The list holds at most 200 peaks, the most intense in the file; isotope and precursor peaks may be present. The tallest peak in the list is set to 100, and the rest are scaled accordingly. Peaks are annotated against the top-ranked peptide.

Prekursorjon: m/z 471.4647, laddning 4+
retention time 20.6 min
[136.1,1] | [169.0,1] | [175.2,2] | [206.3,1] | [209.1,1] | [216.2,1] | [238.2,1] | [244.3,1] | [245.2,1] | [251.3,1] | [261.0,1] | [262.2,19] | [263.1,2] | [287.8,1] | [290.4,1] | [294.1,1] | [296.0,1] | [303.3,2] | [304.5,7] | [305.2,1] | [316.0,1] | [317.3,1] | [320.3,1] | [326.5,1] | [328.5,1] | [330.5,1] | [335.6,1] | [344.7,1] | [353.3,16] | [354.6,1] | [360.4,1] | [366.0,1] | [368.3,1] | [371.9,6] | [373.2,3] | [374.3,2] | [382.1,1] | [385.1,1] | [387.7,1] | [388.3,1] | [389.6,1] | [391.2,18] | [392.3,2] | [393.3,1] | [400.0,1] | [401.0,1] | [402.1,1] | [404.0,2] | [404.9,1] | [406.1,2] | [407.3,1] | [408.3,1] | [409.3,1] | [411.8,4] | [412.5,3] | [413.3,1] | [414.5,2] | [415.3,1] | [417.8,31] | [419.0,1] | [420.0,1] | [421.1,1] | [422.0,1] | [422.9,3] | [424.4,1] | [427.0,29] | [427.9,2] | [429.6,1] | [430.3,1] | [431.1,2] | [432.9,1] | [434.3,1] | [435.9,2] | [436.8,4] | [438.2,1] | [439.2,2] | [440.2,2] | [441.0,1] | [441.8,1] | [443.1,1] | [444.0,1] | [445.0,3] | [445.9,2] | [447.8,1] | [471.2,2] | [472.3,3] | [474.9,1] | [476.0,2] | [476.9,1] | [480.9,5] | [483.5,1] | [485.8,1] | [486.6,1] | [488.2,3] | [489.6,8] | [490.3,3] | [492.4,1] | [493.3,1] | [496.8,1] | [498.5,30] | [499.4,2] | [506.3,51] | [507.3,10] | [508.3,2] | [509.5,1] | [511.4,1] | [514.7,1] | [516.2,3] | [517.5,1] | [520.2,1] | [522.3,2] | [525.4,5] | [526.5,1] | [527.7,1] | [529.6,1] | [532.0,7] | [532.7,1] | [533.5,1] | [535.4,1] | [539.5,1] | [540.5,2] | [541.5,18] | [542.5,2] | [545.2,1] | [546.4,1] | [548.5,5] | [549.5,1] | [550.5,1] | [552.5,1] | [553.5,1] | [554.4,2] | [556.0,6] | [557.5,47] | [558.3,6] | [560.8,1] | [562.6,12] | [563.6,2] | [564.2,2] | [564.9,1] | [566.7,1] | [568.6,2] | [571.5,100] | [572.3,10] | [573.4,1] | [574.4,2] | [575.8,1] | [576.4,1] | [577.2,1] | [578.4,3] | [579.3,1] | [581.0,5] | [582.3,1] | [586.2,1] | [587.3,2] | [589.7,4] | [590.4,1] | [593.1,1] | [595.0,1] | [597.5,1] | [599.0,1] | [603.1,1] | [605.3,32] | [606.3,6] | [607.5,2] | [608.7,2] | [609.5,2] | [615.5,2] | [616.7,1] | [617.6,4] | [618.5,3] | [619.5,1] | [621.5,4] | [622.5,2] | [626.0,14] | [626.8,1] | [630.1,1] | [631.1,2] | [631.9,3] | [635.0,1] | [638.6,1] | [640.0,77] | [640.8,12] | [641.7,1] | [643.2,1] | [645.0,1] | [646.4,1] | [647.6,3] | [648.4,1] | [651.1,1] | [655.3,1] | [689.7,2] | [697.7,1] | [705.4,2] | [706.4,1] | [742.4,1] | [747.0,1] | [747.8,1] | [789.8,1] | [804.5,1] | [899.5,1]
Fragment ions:
262.2  y2 +SR
391.2  y3 +E
506.3  y4 +D
605.3  y5 +V
525.4  y9 2+
353.3  b5 2+
417.8  b6 2+ +E
571.5  b9 2+ +GSY
640.0  b10 2+ +H
427.0  b10 3+
498.5  b12 3+ +VD
541.5  b13 3+ +E
373.2  y3-H2O
562.6  b9-H2O 2+
392.3  y3 M+1
507.3  y4 M+1
606.3  y5 M+1
Interpretation: YRNRDEGSYHVDESR
Confidence: 0.99
Precursor neutral mass: 1881.830 Da; Stretches of unproven order: Y1-D5, G7-Y9, S14-R15

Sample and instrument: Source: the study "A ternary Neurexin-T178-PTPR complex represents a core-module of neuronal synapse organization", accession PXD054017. Species listed for the study: Mus musculus and Rattus norvegicus. Recorded for this sample: material: brain membrane fraction; treatment: affinity purification with anti-NRX1-3; method: Orbitrap Elite, CID top10. Cleaved with trypsin. Fragmented by CID. Fragments were measured at unit resolution, so match them within 0.5 m/z.